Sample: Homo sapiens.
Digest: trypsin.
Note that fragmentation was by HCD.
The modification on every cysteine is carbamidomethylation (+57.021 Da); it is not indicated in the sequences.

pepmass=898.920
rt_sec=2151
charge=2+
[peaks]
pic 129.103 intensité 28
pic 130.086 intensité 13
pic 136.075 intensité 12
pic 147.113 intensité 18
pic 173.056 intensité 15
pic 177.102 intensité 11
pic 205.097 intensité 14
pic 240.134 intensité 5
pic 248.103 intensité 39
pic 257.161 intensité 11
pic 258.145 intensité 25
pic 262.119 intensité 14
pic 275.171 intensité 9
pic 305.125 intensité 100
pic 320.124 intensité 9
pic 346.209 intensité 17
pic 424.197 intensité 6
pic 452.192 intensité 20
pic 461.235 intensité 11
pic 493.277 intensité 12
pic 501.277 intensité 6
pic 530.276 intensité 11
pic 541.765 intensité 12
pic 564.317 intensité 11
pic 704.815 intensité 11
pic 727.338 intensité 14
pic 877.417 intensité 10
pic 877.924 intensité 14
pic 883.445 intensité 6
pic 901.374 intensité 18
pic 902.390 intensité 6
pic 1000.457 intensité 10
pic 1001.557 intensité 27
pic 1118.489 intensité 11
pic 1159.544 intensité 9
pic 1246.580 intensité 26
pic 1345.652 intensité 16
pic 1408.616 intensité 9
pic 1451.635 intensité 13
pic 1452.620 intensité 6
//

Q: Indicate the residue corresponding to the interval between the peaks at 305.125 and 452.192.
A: Gap 147.067: phenylalanine (F), residue mass 147.068.

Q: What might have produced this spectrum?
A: [Carbamyl]-GFGFVSFERHEDAQK (prob. 99%)

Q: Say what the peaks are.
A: 129.103 -> y1-H2O+ | 130.086 -> y1-NH3+ | 147.113 -> y1+ | 177.102 -> int(FG-CO) | 205.097 -> int(FG) | 248.103 -> b2+ | 257.161 -> y2-H2O+ | 258.145 -> y2-NH3+ | 275.171 -> y2+ | 305.125 -> b3+ | 346.209 -> y3+ | 424.197 -> a4+ | 452.192 -> b4+ | 461.235 -> y4+ | 727.338 -> y6+ | 883.445 -> y7+ | 1159.544 -> y9+ | 1246.580 -> y10+ | 1345.652 -> y11+ | 1451.635 -> b12+

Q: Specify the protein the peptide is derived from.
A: Polyadenylate-binding protein 1 (PABPC1, P11940), residues 232 to 246 (not unique: other genes encoding it, 1).

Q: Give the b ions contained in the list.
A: b2, b3, b4 and b12.

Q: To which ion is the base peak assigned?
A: It is b3+ at m/z 305.125: the first 3 residues (GFG), charge 1+.

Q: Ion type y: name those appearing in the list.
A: y1, y2, y3, y4, y6, y7, y9, y10 and y11.